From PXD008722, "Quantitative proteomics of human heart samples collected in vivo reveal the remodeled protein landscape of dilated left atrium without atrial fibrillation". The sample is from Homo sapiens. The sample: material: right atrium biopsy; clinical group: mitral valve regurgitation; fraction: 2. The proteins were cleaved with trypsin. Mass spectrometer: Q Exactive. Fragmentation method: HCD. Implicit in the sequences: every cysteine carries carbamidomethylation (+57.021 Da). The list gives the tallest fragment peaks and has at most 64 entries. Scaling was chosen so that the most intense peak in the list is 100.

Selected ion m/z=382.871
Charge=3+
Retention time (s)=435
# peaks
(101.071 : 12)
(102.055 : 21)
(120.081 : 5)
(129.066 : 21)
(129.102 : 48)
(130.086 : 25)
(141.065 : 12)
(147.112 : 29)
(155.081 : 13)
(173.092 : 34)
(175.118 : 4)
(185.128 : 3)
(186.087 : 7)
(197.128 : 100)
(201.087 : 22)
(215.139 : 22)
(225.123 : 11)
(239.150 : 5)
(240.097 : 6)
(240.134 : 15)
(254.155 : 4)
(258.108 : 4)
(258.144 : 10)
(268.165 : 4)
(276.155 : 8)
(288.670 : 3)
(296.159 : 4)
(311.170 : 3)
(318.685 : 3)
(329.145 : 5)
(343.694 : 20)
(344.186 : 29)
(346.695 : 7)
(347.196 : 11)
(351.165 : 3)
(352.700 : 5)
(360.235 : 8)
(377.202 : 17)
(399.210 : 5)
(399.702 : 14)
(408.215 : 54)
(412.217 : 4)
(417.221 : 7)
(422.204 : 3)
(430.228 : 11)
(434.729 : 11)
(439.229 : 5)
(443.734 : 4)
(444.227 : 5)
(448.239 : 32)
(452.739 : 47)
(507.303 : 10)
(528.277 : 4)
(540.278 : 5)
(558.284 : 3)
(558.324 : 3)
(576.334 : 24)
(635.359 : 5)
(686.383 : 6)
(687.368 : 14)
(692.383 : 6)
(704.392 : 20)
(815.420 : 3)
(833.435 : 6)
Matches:
* ELAEQKATEK 99%
Mods: none; Elemental formula: C48H83N13O19; Calculated mass: 1145.5928 Da; Matched intensity: 67%; Backbone bonds with an ion: 8 of 9; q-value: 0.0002; Protein's organism: Homo sapiens; Precursor neutral mass: 1145.591 Da
Peak labels: 147.112 -> y1; 276.155 -> y2; 377.202 -> y3; 448.239 -> y4; 576.334 -> y5; 288.670 -> y5++; 704.392 -> y6; 352.700 -> y6++; 833.435 -> y7; 417.221 -> y7++; 452.739 -> y8++; 129.102 -> y1-H2O; 130.086 -> y1-NH3; 258.144 -> y2-H2O; 430.228 -> y4-H2O; 558.324 -> y5-H2O; 686.383 -> y6-H2O; 687.368 -> y6-NH3; 343.694 -> y6-H2O++; 344.186 -> y6-NH3++; 815.420 -> y7-H2O; 408.215 -> y7-H2O++; 443.734 -> y8-H2O++; 444.227 -> y8-NH3++; 225.123 -> b2-H2O; 296.159 -> b3-H2O; 102.055 -> a1; 215.139 -> a2; 155.081 -> int AT-H2O; 173.092 -> int AT; 185.128 -> int LA; 201.087 -> int AE; 240.097 -> int EQ-H2O; 258.108 -> int EQ; 329.145 -> int AEQ; 101.071 -> imm. Q